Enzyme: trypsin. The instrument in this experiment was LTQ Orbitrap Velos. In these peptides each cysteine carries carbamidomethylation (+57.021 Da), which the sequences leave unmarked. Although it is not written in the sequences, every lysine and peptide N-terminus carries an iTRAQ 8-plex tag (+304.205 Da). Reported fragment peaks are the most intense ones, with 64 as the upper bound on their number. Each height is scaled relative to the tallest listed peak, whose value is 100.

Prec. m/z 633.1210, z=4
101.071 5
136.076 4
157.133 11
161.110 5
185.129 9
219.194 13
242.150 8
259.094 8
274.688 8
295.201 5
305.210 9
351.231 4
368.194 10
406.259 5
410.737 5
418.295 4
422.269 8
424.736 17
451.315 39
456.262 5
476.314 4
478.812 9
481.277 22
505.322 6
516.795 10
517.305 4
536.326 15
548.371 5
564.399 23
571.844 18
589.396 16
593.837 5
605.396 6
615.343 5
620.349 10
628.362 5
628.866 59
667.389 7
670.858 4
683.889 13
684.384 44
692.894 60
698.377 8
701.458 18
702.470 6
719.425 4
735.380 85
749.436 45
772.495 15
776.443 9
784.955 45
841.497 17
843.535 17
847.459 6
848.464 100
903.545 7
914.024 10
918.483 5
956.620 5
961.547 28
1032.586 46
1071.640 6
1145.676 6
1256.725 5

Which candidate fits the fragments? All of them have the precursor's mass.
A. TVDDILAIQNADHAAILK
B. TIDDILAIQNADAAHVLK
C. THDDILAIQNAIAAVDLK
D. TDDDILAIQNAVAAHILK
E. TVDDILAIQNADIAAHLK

TVDDILAIQNADIAAHLK, candidate E. Tally of matched b and y ions: 21 for A, 3 for B, 3 for C, 5 for D and 26 for E.

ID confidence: 0.99
Interpreted peaks:
* 451.315 = y1
* 564.399 = y2
* 701.458 = y3
* 351.231 = y3^2+
* 772.495 = y4
* 843.535 = y5
* 422.269 = y5^2+
* 956.620 = y6
* 478.812 = y6^2+
* 1071.640 = y7
* 536.326 = y7^2+
* 571.844 = y8^2+
* 1256.725 = y9
* 628.866 = y9^2+
* 692.894 = y10^2+
* 749.436 = y11^2+
* 784.955 = y12^2+
* 841.497 = y13^2+
* 406.259 = b1
* 505.322 = b2
* 620.349 = b3
* 735.380 = b4
* 848.464 = b5
* 961.547 = b6
* 1032.586 = b7
* 1145.676 = b8
* 683.889 = y10-H2O^2+
* 684.384 = y10-NH3^2+
* 776.443 = y12-NH3^2+
* 157.133 = int(LA-CO)
* 185.129 = int(LA)
* 242.150 = int(IQ)
* 101.071 = Q immonium
* 305.210 = whole tag